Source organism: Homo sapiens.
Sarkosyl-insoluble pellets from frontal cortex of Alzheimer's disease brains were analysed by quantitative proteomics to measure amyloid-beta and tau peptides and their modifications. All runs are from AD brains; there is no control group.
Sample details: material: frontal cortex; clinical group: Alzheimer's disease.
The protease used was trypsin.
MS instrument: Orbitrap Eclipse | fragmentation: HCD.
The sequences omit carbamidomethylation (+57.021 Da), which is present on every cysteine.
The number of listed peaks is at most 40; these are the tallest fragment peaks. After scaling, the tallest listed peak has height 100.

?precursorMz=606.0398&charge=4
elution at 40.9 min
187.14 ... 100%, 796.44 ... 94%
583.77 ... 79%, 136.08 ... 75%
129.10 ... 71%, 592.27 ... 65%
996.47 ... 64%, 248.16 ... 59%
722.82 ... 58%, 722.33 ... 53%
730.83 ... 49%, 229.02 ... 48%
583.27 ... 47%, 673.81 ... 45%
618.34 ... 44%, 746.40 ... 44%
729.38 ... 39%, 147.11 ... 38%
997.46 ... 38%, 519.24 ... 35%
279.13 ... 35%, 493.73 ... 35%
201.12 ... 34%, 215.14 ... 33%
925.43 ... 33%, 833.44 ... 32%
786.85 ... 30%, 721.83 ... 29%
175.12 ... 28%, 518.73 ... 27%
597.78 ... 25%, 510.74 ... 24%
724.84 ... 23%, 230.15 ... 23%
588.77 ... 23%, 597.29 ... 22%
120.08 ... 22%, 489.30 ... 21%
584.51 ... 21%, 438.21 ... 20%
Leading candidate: QLQHDREEFYNQSQELQTK
Confidence: almost certain
Calculated mass: 2420.1357 Da
Error: -2.3 ppm
Matched intensity: 53%
Cleavages seen: 10 of 18
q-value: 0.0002
Protein: Hamartin (TSC1, Q92574)
Measured neutral mass: 2420.130 Da
Fragment annotation:
| m/z | ion |
|---|---|
| 147.11 | y1 |
| 248.16 | y2 |
| 489.30 | y4 |
| 618.34 | y5 |
| 746.40 | y6 |
| 833.44 | y7 |
| 518.73 | b8++ |
| 592.27 | b9++ |
| 673.81 | b10++ |
| 730.83 | b11++ |
| 129.10 | y1-H2O |
| 230.15 | y2-H2O |
| 729.38 | y6-NH3 |
| 583.27 | b9-H2O++ |
| 583.77 | b9-NH3++ |
| 721.83 | b11-H2O++ |
| 722.33 | b11-NH3++ |
| 120.08 | imm F |
| 136.08 | imm Y |
| 519.24 | b8++ 13C |